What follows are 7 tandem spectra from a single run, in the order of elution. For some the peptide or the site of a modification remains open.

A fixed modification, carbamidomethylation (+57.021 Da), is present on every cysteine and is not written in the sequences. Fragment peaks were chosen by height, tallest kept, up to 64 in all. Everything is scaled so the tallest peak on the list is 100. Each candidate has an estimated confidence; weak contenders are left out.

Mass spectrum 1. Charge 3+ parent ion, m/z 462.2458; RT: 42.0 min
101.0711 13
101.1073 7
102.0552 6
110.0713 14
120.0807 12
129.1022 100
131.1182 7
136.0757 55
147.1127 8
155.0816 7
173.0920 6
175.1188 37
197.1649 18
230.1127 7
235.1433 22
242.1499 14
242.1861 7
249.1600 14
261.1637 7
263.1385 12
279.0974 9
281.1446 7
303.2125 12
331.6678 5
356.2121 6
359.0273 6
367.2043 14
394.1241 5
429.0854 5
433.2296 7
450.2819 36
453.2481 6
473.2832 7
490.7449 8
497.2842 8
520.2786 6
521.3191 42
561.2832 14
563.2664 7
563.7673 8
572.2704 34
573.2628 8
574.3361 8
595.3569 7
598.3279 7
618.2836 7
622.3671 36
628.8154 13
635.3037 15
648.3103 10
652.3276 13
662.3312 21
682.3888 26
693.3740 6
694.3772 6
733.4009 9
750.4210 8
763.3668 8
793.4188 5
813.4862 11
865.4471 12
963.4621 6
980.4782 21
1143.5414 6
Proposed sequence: KIYDDQTAFKR
Match probability: 99%
Backbone bonds with an ion: 10 of 10
Measured neutral mass: 1383.716 Da
Fragment ions: immonium Y = 136.0757 | y4 = 521.3191 | y1 = 175.1188 | y3 = 450.2819 | y5 = 622.3671 | y9++ = 572.2704 | y8 = 980.4782 | b5 = 635.3037 | y6-NH3++ = 367.2043 | immonium Q = 101.0711 | y10++ = 628.8154 | y7 = 865.4471 | immonium F = 120.0807 | y2 = 303.2125 | y6-NH3 = 733.4009 | internal-YD = 279.0974 | y9-NH3++ = 563.7673 | y8++ = 490.7449 | y6 = 750.4210 | b6 = 763.3668 | a1 = 101.1073 | y4++ = 261.1637 | internal-TA-H2O = 155.0816 | y7++ = 433.2296 | y9-H2O++ = 563.2664 | internal-QT = 230.1127 | b2 = 242.1861 | internal-TA = 173.0920 | y9 = 1143.5414 | b4 = 520.2786 | y8-NH3 = 963.4621 | internal-YDD = 394.1241

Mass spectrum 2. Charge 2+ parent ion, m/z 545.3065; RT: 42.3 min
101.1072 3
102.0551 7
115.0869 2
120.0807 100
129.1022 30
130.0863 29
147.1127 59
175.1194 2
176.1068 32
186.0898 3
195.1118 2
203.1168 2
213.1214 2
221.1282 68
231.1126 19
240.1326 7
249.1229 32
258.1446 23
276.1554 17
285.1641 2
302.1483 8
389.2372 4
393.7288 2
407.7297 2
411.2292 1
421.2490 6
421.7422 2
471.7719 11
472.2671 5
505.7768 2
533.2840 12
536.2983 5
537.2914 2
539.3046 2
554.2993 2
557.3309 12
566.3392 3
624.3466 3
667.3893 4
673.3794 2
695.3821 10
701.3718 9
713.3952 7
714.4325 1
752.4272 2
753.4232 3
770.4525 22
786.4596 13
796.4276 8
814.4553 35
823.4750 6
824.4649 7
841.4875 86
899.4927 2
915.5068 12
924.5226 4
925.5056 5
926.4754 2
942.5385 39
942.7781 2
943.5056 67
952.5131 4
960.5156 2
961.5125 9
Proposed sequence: FTAGRPALEK
Match probability: 99%
Backbone bonds with an ion: 7 of 9
Measured neutral mass: 1088.598 Da
Fragment ions: immonium F = 120.0807 | y8 = 841.4875 | a2 = 221.1282 | b9 = 943.5056 | y1 = 147.1127 | y9 = 942.5385 | b8 = 814.4553 | b2 = 249.1229 | y1-H2O = 129.1022 | y1-NH3 = 130.0863 | y2-H2O = 258.1446 | y7 = 770.4525 | b2-H2O = 231.1126 | y2 = 276.1554 | a8 = 786.4596 | b5 = 533.2840 | a9 = 915.5068 | y5 = 557.3309 | y9++ = 471.7719 | b7 = 701.3718 | b3-H2O = 302.1483 | immonium E = 102.0551 | y8-NH3 = 824.4649 | y8++ = 421.2490 | y8-H2O = 823.4750 | precursor-H2O++ = 536.2983 | y3 = 389.2372 | y9-H2O = 924.5226 | y7-NH3 = 753.4232 | immonium K = 101.1072 | a7 = 673.3794 | b8++ = 407.7297 | b9-NH3 = 926.4754

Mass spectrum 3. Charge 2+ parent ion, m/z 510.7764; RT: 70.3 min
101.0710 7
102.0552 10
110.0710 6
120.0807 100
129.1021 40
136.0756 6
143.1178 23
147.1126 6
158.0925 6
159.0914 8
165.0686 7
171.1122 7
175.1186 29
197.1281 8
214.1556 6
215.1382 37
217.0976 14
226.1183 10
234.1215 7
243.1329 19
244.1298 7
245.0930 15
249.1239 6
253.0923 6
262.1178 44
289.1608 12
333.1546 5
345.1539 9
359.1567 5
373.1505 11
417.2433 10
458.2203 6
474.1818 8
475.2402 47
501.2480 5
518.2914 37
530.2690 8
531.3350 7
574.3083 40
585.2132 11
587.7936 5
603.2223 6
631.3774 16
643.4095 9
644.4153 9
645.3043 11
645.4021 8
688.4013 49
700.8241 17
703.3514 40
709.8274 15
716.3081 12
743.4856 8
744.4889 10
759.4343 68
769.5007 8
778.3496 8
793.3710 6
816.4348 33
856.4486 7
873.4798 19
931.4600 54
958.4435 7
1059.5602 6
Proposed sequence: FNAGLTLER
Match probability: 99%
Backbone bonds with an ion: 7 of 8
Measured neutral mass: 1019.538 Da
Fragment ions: immonium F = 120.0807 | y7 = 759.4343 | y6 = 688.4013 | b2 = 262.1178 | y4 = 518.2914 | y1 = 175.1186 | y8 = 873.4798 | y5 = 631.3774 | b2-NH3 = 245.0930 | b4-NH3 = 373.1505 | immonium E = 102.0552 | y3 = 417.2433 | y8-NH3 = 856.4486 | a2 = 234.1215 | y1-NH3 = 158.0925 | b3 = 333.1546
Probably mixed in: IEDDKDLEVWNR [z=3] - b2 = 243.1329 | y2 = 289.1608 | y3 = 475.2402 | y4 = 574.3083 | y5 = 703.3514 | b6 = 716.3081 | y6 = 816.4348 | y7 = 931.4600 | y8 = 1059.5602

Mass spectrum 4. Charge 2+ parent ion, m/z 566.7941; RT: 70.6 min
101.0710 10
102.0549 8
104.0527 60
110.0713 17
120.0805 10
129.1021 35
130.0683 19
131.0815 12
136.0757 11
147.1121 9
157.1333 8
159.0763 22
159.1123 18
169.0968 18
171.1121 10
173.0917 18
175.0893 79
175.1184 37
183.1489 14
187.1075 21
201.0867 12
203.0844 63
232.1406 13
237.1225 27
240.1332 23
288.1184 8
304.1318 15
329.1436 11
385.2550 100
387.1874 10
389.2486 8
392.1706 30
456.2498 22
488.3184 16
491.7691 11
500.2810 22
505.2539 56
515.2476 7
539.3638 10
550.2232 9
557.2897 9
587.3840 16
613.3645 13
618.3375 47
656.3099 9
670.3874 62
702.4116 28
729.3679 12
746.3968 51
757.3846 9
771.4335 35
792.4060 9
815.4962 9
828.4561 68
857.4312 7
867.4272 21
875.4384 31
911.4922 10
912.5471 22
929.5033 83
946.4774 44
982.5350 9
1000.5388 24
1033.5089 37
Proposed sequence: VSAEQILCGR
Match probability: 99%
Backbone bonds with an ion: 9 of 9
Measured neutral mass: 1131.574 Da
Fragment ions: y4 = 505.2539 | y6 = 746.3968 | y5 = 618.3375 | y8 = 946.4774 | y1 = 175.1184 | y9 = 1033.5089 | y7 = 875.4384 | y3 = 392.1706 | b3-H2O = 240.1332 | b2 = 187.1075 | a2 = 159.1123 | b2-H2O = 169.0968 | y2 = 232.1406 | y6-NH3 = 729.3679 | internal-AEQ = 329.1436 | b4 = 387.1874 | immonium Q = 101.0710 | internal-SAE = 288.1184 | immonium E = 102.0549 | b5 = 515.2476 | y7-H2O = 857.4312
Probably mixed in: LGAHNYKPLDVVLTR [z=3] - b2 = 171.1121 | y3 = 389.2486 | y4 = 488.3184 | y5 = 587.3840 | b6 = 656.3099 | y6 = 702.4116 | y7 = 815.4962 | y8 = 912.5471

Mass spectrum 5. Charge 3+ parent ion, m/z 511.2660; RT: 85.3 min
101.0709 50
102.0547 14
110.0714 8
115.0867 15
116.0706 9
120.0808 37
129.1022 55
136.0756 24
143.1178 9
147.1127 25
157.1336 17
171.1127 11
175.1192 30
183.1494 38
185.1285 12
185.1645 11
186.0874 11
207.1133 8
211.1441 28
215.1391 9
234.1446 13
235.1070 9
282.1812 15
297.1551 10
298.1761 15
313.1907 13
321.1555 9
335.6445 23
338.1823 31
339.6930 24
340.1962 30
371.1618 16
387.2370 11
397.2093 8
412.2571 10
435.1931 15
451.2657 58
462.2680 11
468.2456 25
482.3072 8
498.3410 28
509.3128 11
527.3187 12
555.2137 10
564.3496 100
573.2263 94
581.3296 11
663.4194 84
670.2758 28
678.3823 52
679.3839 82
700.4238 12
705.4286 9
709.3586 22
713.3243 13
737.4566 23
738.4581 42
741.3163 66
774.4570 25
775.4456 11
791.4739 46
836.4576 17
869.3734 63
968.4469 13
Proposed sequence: DDRADPAQVLLYR
Match probability: 99%
Backbone bonds with an ion: 8 of 12
Measured neutral mass: 1530.776 Da
Fragment ions: y4 = 564.3496 | b5 = 573.2263 | y5 = 663.4194 | b7 = 741.3163 | b8 = 869.3734 | y3 = 451.2657 | immonium Q = 101.0709 | y6 = 791.4739 | y2 = 338.1823 | y1 = 175.1192 | b6 = 670.2758 | y6-NH3 = 774.4570 | immonium Y = 136.0756 | b6++ = 335.6445 | b7++ = 371.1618 | b8++ = 435.1931 | b9 = 968.4469 | a7 = 713.3243 | b5-H2O = 555.2137 | internal-AQVL = 412.2571 | internal-PAQ = 297.1551 | y2-NH3 = 321.1555
Probably mixed in: TKPISPLLPIAYSK [z=3] - y1 = 147.1127 | y2 = 234.1446 | y3 = 397.2093 | y4 = 468.2456 | b5 = 527.3187 | y5 = 581.3296 | y6 = 678.3823 | b7 = 737.4566

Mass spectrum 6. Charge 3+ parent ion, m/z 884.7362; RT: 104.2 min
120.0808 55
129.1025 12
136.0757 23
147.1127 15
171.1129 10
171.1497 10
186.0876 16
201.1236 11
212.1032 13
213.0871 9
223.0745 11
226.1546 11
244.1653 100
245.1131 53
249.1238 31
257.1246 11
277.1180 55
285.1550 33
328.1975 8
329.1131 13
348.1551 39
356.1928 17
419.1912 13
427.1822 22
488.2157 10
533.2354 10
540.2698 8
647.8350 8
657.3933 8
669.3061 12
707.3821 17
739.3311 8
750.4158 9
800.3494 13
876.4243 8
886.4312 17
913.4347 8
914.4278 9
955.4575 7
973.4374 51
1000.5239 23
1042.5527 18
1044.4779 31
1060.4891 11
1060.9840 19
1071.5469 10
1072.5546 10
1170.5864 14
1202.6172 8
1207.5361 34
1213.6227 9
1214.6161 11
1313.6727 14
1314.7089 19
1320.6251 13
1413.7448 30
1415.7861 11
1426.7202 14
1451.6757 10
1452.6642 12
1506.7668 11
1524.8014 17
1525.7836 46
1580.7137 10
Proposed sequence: FEAANPDVDIEMIYAPHDAYNEK
Match probability: 99%
Backbone bonds with an ion: 12 of 22
Measured neutral mass: 2651.187 Da
Fragment ions: b2 = 277.1180 | immonium F = 120.0808 | y8 = 973.4374 | b3 = 348.1551 | y10 = 1207.5361 | a2 = 249.1238 | y9 = 1044.4779 | immonium Y = 136.0757 | internal-PDVD = 427.1822 | y18++ 13C = 1060.9840 | y1 = 147.1127 | b4 = 419.1912 | y11 = 1320.6251 | y1-H2O = 129.1025 | internal-PDVDIE = 669.3061 | y18++ = 1060.4891 | internal-AAN = 257.1246 | y13 = 1580.7137 | b5 = 533.2354 | y12 = 1451.6757 | internal-PDVDI = 540.2698 | y6 = 739.3311

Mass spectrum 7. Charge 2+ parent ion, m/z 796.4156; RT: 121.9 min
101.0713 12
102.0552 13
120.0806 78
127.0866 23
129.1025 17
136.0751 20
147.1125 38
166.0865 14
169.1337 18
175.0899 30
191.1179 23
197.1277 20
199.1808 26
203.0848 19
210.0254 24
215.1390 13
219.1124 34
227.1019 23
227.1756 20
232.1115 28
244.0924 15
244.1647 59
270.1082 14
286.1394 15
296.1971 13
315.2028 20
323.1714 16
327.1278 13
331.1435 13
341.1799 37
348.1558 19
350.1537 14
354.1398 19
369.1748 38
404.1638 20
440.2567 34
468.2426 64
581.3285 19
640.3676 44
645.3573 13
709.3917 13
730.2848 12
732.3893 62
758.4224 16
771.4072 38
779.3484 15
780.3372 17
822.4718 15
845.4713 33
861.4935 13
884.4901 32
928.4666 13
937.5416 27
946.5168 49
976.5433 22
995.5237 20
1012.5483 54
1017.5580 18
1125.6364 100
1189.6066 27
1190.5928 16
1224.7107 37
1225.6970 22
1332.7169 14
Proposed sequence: CVDGALGAELLQAFK
Match probability: 60%
Competing matches: MAGARALWAANGM[Oxidation]KK (5%); something unlisted (35%)
Measured neutral mass: 1590.817 Da
Fragment ions for the leading candidate: immonium F = 120.0806 | y1 = 147.1125 | a2 = 232.1115 | y9 = 976.5433 | y1-H2O = 129.1025 | y13 = 1332.7169 | immonium E = 102.0552 | immonium Q = 101.0713

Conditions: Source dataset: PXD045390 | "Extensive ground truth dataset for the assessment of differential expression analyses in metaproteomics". The proteins underwent trypsin digestion. Fragmentation: HCD; instrument: Orbitrap Exploris 480.